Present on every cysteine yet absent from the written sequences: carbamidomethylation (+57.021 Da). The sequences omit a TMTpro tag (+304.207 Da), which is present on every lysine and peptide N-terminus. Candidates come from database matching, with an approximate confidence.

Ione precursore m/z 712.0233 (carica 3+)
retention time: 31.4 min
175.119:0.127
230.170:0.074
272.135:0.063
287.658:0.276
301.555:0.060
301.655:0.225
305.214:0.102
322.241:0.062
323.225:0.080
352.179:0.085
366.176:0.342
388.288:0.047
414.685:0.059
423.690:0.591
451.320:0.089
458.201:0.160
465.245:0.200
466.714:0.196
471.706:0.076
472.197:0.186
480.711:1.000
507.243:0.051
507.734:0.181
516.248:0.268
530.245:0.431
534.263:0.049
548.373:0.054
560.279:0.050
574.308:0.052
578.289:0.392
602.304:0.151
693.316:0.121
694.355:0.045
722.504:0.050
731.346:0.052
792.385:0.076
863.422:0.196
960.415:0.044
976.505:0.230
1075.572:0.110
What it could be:
1. CHEDNVVLAVDSTTNR: near certain, 99%
Modifications: only the fixed ones; Elemental formula: C81[13C]7H145N25[15N]2O32S; Error: +1.7 ppm; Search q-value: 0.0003
Marked peaks:
mz,ion
175.119,y1
578.289,y5
693.316,y6
792.385,y7
863.422,y8
976.505,y9
1075.572,y10
465.245,b1
602.304,b2
301.655,b2 2+
731.346,b3
366.176,b3 2+
423.690,b4 2+
960.415,b5
480.711,b5 2+
530.245,b6 2+
272.135,y2-NH3
560.279,y5-H2O
414.685,b4-H2O 2+
471.706,b5-H2O 2+
472.197,b5-NH3 2+
574.308,a2
305.214,tag ion

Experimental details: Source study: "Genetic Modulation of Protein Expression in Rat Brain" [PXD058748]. Sample species: Rattus norvegicus. Sample conditions: material: whole brain. The enzyme used for digestion was trypsin. Peptides were fragmented with HCD and the spectra were recorded on Orbitrap Fusion.